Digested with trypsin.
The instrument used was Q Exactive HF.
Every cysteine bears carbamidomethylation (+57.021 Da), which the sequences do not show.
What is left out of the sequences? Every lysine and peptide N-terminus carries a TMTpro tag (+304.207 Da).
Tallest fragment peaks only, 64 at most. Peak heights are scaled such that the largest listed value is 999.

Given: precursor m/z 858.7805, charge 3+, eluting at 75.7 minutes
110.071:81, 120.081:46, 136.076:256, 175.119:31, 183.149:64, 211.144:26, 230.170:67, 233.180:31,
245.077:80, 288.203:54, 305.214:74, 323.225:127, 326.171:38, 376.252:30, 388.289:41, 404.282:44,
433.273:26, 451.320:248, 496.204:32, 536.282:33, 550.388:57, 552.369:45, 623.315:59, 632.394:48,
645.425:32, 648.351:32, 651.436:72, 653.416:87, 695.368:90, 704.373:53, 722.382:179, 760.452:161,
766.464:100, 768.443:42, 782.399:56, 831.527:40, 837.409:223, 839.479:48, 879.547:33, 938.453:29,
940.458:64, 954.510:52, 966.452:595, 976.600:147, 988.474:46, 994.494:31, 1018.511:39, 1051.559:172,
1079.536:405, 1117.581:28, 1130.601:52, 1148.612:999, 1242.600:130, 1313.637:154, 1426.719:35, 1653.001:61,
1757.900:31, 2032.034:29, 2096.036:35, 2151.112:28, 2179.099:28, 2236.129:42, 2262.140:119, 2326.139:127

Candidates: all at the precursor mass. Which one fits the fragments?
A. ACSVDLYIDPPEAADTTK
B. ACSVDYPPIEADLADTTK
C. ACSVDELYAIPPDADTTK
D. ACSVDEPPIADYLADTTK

C, i.e. ACSVDELYAIPPDADTTK. Matching b and y ions: 10 for A, 10 for B, 18 for C and 11 for D.

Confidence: secure
Marked peaks:
451.32,y1
552.37,y2
653.42,y3
768.44,y4
839.48,y5
954.51,y6
1051.56,y7
1148.61,y8
376.25,b1
536.28,b2
623.32,b3
722.38,b4
837.41,b5
966.45,b6
1079.54,b7
1242.60,b8
1313.64,b9
1426.72,b10
1130.60,y8-H2O
704.37,b4-H2O
938.45,a6
183.15,internal IP-CO
211.14,internal IP
245.08,internal DE
496.20,internal PPDAD
136.08,immonium Y
305.21,intact tag